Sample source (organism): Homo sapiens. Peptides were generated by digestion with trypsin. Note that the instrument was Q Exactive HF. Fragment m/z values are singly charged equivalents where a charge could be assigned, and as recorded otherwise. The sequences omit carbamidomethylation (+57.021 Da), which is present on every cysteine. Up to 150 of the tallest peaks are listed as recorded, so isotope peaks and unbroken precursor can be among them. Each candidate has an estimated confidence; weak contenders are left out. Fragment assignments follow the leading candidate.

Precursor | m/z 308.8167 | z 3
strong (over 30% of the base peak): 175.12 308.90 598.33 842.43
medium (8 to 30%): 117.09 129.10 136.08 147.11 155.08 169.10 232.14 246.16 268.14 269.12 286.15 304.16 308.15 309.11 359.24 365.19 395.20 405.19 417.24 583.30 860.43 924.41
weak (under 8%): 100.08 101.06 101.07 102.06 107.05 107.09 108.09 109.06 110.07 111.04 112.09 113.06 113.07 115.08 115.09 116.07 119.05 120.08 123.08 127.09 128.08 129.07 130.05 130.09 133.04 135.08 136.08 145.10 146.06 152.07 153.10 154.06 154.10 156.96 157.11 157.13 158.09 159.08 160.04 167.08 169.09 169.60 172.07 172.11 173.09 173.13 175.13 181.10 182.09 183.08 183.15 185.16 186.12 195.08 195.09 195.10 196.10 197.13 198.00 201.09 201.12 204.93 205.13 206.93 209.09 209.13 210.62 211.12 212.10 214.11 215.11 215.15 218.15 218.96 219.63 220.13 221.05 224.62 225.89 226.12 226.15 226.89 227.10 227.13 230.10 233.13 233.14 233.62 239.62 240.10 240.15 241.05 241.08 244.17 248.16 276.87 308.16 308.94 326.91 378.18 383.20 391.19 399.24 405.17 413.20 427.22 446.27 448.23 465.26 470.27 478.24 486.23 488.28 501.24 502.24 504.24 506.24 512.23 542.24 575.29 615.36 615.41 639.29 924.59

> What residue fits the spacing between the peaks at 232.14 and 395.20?
Observed difference: 163.06. Matching residue: tyrosine (Y). Residue mass: 163.06.

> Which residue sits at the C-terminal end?
R = arginine.

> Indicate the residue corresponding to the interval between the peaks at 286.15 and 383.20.
The separation is 97.05, consistent with proline (P) at residue mass 97.05.

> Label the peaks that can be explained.
- y1 +R, 175.12
- y2 +G, 232.14
- y3 +Y, 395.20
- y4 +M(ox), 542.24
- y5 +P, 639.29
- b2 +ER, 286.15
- b3 +P, 383.20
- y1-18, 157.11
- y1-17, 158.09
- y2-17, 215.11
- y3-17, 378.18
- y4-64, 478.24
- y5-64, 575.29
- b2-18, 268.14
- b2-17, 269.12
- b3-18, 365.19
- b4-18, 512.23
- a1, 102.06
- R-17 immonium, 112.09
- Y immonium, 136.08
- y2 M+1, 233.14

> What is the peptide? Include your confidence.
ERPM(ox)YGR
Confidence in the match: very strong
Next best: none in contention

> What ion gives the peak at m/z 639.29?
What appears at m/z 639.29 is y5, namely the last 5 residues (PMYGR), charge 1+.

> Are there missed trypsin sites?
None were missed.